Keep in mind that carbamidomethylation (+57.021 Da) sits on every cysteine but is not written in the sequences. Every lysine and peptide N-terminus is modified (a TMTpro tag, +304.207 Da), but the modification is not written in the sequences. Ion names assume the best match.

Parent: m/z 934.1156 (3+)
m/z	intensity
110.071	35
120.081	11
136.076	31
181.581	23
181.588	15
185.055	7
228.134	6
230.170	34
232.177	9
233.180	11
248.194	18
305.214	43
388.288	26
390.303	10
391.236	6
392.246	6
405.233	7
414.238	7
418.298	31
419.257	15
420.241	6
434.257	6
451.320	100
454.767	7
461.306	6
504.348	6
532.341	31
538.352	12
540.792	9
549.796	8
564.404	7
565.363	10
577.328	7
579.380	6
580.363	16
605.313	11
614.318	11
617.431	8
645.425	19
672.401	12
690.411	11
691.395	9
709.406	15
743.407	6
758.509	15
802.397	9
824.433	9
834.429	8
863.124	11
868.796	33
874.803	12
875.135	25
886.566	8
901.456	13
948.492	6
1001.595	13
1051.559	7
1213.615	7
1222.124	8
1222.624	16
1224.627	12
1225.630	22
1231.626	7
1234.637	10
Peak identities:
451.320 y1
305.214 whole tag
418.298 b1
532.341 b2
645.425 b3
580.363 y2
709.406 y3
758.509 b4
1001.595 b6
901.456 precursor-H3PO4³⁺
390.303 a1
691.395 y3-H2O
824.433 y4
617.431 a3
886.566 b5
1051.559 y6
504.348 a2
ID: LNILQDEES[Phospho]RS[Phospho]NIDEEK [99%]
PTMs: phosphorylation on S9 and phosphorylation on S11
Molecular formula: C99[13C]14H190N26[15N]4O47P2
Calculated monoisotopic mass: 2799.3226 Da
Share of listed intensity explained: 37%
Cleavages seen: 11 of 16
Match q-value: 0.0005
Precursor neutral mass: 2799.325 Da
Stretches of unproven order: E7-S11, N12-I13

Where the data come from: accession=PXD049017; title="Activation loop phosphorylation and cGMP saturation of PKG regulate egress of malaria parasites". Source organism: Plasmodium falciparum 3D7. The sample was digested using trypsin. Fragmentation was carried out by HCD, with Orbitrap Eclipse as the instrument.